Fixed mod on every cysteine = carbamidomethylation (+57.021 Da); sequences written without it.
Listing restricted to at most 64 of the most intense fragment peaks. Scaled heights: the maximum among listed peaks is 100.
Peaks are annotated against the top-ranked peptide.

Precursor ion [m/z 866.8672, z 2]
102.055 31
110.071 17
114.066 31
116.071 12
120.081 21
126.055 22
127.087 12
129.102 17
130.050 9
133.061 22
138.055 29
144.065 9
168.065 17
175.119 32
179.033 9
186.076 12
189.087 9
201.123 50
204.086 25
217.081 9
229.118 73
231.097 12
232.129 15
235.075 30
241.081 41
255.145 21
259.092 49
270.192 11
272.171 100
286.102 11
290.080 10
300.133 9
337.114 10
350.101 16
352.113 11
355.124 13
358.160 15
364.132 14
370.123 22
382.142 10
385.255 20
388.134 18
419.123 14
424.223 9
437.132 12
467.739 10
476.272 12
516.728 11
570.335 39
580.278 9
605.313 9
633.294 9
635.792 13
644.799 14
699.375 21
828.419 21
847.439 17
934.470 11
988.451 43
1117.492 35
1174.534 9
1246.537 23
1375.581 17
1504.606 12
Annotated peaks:
175.119 → y1 +R
272.171 → y2 +P
385.255 → y3 +I
570.335 → y5 +GQ
699.375 → y6 +E
828.419 → y7 +E
988.451 → y8 +C
1117.492 → y9 +E
1246.537 → y10 +E
1375.581 → y11 +E
229.118 → b2 +VE
358.160 → b3 +E
255.145 → y2-NH3
201.123 → a2
231.097 → int(EE-CO)
241.081 → int(EE-H2O)
259.092 → int(EE)
290.080 → int(EC)
370.123 → int(EEE-H2O)
388.134 → int(EEE)
419.123 → int(EEC)
102.055 → imm E
Peptide: VEEEEECEEGQIPR
Match confidence: 0.99
Molecular formula: C69H109N19O31S
Calculated mass: 1731.7258 Da
Intensity explained: 55%
Backbone bonds with an ion: 11 of 13
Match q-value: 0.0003
Precursor neutral mass: 1731.720 Da
Order not fixed by the main ion series: V1-E2, G10-Q11

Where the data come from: The proteins were cleaved with trypsin.